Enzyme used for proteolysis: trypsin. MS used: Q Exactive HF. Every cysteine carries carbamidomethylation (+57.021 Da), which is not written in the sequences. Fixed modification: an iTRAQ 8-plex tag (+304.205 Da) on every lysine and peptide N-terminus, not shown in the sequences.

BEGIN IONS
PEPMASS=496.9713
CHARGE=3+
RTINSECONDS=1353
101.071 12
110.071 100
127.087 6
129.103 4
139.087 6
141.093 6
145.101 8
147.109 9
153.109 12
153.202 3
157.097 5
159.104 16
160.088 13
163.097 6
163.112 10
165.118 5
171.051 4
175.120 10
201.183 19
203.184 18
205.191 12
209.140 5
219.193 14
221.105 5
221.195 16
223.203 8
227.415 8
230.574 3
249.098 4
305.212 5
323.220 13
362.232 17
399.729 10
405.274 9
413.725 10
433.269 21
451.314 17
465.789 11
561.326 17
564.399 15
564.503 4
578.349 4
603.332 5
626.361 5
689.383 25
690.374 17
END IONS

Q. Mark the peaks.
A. 451.314 y1, 564.399 y2, 362.232 b1, 433.269 b2, 561.326 b3, 689.383 b4, 413.725 b5 2+, 405.274 a2, 101.071 Imm-Q, 110.071 Imm-H, 305.212 cleaved tag

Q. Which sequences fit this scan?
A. GAQQHVLK, very high, 99%

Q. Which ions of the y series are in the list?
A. y1 and y2.

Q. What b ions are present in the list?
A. b1, b2, b3, b4 and b5.

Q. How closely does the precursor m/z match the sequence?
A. Compared with the calculated m/z (496.9751), the error amounts to -7.6 ppm.

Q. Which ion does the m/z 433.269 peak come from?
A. You are looking at b2 at m/z 433.269, which corresponds to the first 2 residues (GA), charge 1+.